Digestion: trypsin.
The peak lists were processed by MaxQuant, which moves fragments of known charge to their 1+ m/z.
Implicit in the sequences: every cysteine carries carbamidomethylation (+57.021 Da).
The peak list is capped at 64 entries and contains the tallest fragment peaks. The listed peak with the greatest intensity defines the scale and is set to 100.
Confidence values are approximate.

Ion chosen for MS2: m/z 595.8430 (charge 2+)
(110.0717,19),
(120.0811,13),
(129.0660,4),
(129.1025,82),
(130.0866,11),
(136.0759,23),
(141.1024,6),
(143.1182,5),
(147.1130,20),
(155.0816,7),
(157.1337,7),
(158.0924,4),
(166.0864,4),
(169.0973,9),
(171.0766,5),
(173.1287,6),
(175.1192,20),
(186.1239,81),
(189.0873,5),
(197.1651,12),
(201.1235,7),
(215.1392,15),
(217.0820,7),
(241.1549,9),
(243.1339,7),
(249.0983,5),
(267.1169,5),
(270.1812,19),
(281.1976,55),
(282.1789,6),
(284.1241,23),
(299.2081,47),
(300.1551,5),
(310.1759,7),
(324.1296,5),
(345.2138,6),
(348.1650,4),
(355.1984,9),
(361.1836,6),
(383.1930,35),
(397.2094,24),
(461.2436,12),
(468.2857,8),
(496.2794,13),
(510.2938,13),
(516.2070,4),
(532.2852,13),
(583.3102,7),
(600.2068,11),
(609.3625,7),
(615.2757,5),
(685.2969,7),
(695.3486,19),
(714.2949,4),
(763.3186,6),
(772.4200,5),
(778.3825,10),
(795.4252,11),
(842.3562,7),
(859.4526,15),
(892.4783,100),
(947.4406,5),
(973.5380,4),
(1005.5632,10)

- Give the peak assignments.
  147.1130: y1
310.1759: y2
397.2094: y3
510.2938: y4
609.3625: y5
795.4252: y7
892.4783: y8
1005.5632: y9
186.1239: b2
299.2081: b3
129.1025: y1-18
130.0866: y1-17
169.0973: b2-17
281.1976: b3-18
282.1789: b3-17
155.0816: internal PG
173.1287: internal IS-28
201.1235: internal IS
284.1241: internal PGE
383.1930: internal PGEV
496.2794: internal PGEVI
583.3102: internal PGEVIS
136.0759: immonium Y

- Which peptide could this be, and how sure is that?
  {"GKLPGEVISYK": "99%"}

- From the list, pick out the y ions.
  y1, y2, y3, y4, y5, y7, y8 and y9.